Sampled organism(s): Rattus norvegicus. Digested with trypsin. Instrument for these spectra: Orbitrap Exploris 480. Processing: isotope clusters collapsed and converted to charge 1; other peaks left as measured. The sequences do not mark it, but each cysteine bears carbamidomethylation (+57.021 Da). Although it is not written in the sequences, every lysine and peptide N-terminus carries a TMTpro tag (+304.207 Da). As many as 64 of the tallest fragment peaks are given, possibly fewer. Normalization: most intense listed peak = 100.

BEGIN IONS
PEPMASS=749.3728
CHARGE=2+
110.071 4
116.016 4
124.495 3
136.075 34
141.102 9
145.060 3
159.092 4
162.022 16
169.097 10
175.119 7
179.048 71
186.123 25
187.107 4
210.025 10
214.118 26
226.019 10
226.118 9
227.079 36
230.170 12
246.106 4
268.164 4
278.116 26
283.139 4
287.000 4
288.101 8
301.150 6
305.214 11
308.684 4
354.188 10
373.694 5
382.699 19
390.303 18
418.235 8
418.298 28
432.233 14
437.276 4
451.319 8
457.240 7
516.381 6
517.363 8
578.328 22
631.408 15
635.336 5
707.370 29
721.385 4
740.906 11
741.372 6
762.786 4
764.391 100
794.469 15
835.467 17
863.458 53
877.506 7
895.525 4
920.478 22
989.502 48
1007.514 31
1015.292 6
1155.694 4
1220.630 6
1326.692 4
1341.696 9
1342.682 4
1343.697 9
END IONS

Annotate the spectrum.
y(1) +C	179.048
y(2) +V	278.116
b(1) +L	418.298
b(2) +C	578.328
b(3) +E	707.370
b(4) +G	764.391
b(5) +V	863.458
b(6) +G	920.478
b(7) +S	1007.514
b(9) +VN	1220.630
b(7)-H2O	989.502
a(1)	390.303
a(5)	835.467
internal GS	145.060
internal SV-H2O	169.097
internal VN-CO	186.123
internal SV	187.107
internal VN	214.118
internal SVN-H2O	283.139
internal SVN	301.150
tag ion	305.214

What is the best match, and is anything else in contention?
LCEGVGSVNVC
Confidence: 99%

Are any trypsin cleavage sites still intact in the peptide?
None were missed.

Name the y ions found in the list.
y1 and y2.

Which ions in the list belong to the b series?
b1, b2, b3, b4, b5, b6, b7 and b9.

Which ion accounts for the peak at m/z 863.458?
mz=863.458; ion=b(5); description=the first 5 residues (LCEGV), charge 1+